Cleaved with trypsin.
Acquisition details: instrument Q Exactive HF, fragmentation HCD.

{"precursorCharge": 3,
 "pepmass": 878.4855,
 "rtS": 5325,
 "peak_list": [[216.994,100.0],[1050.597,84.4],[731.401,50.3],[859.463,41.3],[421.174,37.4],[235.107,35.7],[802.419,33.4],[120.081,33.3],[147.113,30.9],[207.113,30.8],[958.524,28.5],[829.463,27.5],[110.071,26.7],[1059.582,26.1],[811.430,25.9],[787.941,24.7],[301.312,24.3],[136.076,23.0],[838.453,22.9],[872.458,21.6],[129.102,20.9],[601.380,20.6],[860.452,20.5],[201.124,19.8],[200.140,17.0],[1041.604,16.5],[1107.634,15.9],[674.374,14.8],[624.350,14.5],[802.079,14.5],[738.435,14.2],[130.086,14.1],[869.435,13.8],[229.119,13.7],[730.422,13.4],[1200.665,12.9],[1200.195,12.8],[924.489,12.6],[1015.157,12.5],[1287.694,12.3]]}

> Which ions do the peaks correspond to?
147.113 y1 | 601.380 y5 | 730.422 y6 | 859.463 y7 | 958.524 y8 | 1059.582 y9 | 1287.694 y11 | 1050.597 y18 2+ | 235.107 b2 | 421.174 b4 | 624.350 b11 2+ | 731.401 b13 2+ | 787.941 b14 2+ | 838.453 b15 2+ | 129.102 y1-H2O | 130.086 y1-NH3 | 200.140 y3-NH3 2+ | 1041.604 y18-H2O 2+ | 829.463 b15-H2O 2+ | 207.113 a2 | 201.124 int. TV | 229.119 int. DL | 110.071 Imm-H | 120.081 Imm-F

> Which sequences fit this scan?
SFADLPHRPLLVDLTVEEGQRLK
Probability correct: 0.99